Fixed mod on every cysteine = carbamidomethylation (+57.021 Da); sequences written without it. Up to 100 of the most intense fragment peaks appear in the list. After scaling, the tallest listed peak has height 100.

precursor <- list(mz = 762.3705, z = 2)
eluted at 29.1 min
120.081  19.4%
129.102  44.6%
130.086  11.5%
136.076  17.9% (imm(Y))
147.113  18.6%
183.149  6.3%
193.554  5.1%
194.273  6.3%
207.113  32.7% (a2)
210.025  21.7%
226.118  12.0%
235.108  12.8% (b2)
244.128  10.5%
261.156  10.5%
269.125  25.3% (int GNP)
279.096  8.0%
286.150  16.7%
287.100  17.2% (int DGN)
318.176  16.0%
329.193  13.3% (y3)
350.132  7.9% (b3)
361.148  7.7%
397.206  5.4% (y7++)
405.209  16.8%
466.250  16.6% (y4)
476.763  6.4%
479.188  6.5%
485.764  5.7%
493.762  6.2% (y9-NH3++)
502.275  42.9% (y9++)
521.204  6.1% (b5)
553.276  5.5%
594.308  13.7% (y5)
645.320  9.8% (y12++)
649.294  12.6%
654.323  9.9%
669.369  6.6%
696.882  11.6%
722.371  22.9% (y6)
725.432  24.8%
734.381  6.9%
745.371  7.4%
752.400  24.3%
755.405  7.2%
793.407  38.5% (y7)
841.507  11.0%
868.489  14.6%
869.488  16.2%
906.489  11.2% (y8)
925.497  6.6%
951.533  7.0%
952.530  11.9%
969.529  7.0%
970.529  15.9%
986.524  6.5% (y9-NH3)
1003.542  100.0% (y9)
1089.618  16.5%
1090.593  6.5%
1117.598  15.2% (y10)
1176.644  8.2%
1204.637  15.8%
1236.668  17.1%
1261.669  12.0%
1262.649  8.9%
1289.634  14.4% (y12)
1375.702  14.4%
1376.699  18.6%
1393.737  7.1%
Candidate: AYDGNPLAQQHGPR (0.99)
Monoisotopic mass: 1522.7277 Da | Backbone bonds with an ion: 10 of 13 | Protein match: Ribosomal small subunit pseudouridine synthase A (rsuA, P0AA45) | Location: 48-61 | Protein's organism: Escherichia coli | Precursor neutral mass: 1522.726 Da | Termini: one end was not made by the enzyme

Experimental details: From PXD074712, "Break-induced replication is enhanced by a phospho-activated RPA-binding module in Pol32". The study covers Escherichia coli and Saccharomyces cerevisiae. The sample: material: recombinant Trx-Pol32 RBM (aa 248-264) fusion protein expressed in E. coli; treatment: in vitro kinase reaction with TAP-tagged Cka2. Digest: trypsin. Mass spectrometer Orbitrap Exploris 480, fragmentation HCD.